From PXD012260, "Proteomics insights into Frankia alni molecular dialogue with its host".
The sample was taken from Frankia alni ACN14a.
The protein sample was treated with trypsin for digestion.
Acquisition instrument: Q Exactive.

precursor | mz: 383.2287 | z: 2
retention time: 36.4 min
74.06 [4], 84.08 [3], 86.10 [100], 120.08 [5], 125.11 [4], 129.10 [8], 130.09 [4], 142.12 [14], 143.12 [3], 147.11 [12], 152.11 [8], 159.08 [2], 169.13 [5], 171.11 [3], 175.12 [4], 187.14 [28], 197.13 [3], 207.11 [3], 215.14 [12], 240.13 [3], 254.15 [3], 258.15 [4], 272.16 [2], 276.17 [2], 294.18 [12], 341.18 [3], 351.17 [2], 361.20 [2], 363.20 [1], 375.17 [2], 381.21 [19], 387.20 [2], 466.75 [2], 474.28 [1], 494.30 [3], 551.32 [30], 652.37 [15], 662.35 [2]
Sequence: LTGISFK (confidence 0.99)
Calculated monoisotopic mass: 764.4432 Da; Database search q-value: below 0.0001; Species: Frankia alni; Measured neutral mass: 764.443 Da
Ion assignments: 74.06 [T immonium] | 84.08 [K-NH3 immonium] | 86.10 [L/I immonium] | 120.08 [F immonium] | 129.10 [y1-H2O] | 130.09 [y1-NH3] | 143.12 [internal-GI-CO] | 147.11 [y1] | 159.08 [internal-TG] | 171.11 [internal-GI] | 187.14 [a2] | 197.13 [b2-H2O] | 215.14 [b2] | 240.13 [internal-GIS-H2O] | 254.15 [b3-H2O] | 258.15 [internal-GIS] | 272.16 [b3] | 276.17 [y2-H2O] | 294.18 [y2] | 363.20 [y3-H2O] | 381.21 [y3] | 494.30 [y4] | 551.32 [y5] | 652.37 [y6]